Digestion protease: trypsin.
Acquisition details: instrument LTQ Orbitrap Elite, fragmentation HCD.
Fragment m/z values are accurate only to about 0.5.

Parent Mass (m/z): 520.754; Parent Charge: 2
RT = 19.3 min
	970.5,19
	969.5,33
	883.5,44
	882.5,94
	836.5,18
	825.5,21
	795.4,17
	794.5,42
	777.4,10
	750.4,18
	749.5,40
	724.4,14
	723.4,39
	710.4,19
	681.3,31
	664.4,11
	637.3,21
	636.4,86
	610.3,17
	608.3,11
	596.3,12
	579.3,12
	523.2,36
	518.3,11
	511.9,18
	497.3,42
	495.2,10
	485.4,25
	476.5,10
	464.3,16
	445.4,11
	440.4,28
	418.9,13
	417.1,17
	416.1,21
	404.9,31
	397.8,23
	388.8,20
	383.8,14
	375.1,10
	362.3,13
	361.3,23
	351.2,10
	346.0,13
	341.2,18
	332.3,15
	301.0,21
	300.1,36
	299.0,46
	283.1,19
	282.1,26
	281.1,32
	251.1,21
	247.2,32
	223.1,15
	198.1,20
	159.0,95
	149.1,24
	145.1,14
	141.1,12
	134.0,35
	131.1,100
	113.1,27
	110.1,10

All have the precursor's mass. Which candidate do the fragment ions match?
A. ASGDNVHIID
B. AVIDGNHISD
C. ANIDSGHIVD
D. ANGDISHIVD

A, i.e. ASGDNVHIID. In terms of matched b and y ions, the counts are 16 for A, 3 for B, 6 for C and 5 for D.

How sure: confident
Peak identities: 134.0 y1, 247.2 y2, 497.3 y4, 596.3 y5, 299.0 y5^2, 710.4 y6, 825.5 y7, 882.5 y8, 969.5 y9, 485.4 y9^2, 159.0 b2, 681.3 b7, 794.5 b8, 141.1 b2-18, 198.1 b3-18, 664.4 b7-17, 777.4 b8-17, 131.1 a2, 511.9 prec-18^2, 110.1 immonium H, 795.4 b8 M+1, 883.5 y8 M+1, 970.5 y9 M+1